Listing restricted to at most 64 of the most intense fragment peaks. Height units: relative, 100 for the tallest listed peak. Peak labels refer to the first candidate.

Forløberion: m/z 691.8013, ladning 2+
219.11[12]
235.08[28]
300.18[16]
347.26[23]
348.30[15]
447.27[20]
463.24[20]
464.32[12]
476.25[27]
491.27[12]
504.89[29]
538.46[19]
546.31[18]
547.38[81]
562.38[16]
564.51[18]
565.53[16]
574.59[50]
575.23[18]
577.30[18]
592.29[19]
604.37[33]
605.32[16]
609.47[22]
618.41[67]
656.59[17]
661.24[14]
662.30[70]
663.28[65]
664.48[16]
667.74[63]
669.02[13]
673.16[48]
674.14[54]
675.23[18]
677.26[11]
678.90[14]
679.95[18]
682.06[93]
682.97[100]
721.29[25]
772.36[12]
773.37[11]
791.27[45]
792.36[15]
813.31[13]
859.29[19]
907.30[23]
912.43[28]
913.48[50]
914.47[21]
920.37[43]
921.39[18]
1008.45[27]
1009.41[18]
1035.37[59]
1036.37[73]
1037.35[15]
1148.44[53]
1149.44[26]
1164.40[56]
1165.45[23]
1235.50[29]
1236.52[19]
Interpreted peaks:
219.11  y2 +AE
347.26  y3 +K
476.25  y4 +E
662.30  y6 +GE
791.27  y7 +E
920.37  y8 +E
1035.37  y9 +D
1148.44  y10 +L
574.59  y10^2
235.08  b2 +YA
463.24  b4 +LD
592.29  b5 +E
721.29  b6 +E
907.30  b8 +GE
1036.37  b9 +E
1164.40  b10 +K
1235.50  b11 +A
618.41  b11^2
682.97  precursor-H2O^2
792.36  y7 M+1
921.39  y8 M+1
1037.35  b9 M+1
1149.44  y10 M+1
1165.45  b10 M+1
1236.52  b11 M+1
Interpretation: YALDEEGEEKAE (99%)
PTMs: none | Theoretical neutral mass: 1381.5885 Da | Share of listed intensity explained: 48% | Backbone bonds with an ion: 9 of 11 | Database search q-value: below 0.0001 | Neutral mass: 1381.588 Da | Order taken from the database: Y1-A2, G7-E8

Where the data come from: The material is from Magallana gigas. Sample conditions: material: gill mitochondria; extract: phosphoprotein-enriched mitochondrial proteins. The digest was prepared with trypsin. Fragment m/z values are accurate only to about 0.5.